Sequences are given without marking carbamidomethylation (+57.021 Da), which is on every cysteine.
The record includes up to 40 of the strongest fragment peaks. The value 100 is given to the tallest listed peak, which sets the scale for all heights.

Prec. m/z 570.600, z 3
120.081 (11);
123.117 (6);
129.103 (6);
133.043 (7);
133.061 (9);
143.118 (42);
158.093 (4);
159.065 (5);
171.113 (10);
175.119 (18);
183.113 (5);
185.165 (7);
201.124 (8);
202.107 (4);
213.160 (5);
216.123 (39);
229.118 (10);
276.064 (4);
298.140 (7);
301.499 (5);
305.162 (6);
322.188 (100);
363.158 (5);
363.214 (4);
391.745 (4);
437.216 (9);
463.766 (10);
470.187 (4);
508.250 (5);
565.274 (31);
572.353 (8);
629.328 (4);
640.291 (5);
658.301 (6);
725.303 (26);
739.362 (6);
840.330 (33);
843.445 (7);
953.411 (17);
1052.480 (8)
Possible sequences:
- GLGDDSLVLDCGADFR | 99%
Chemical formula: C71H112N20O27S
Matched intensity: 76%
Bond coverage: 10 of 15
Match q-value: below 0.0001
Measured neutral mass: 1708.778 Da
Labelled peaks: immonium F (120.081) | immonium C(cam) (133.043) | a2 (143.118) | y1-NH3 (158.093) | b2 (171.113) | y1 (175.119) | internal-SL-H2O (183.113) | internal-LV-CO (185.165) | internal-SL (201.124) | internal-LV (213.160) | internal-LD (229.118) | internal-DC (276.064) | y2-NH3 (305.162) | y2 (322.188) | y6++ (363.158) | y3 (437.216) | y4 (508.250) | y5 (565.274) | b7-H2O (640.291) | b7 (658.301) | y6 (725.303) | b8-H2O (739.362) | y7 (840.330) | y8 (953.411) | y9 (1052.480)

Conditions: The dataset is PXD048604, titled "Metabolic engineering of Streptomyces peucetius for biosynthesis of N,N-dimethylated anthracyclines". The sample analysed here came from Streptomyces peucetius subsp. caesius. The protease here was trypsin. Spectra were recorded on Q Exactive HF using HCD fragmentation.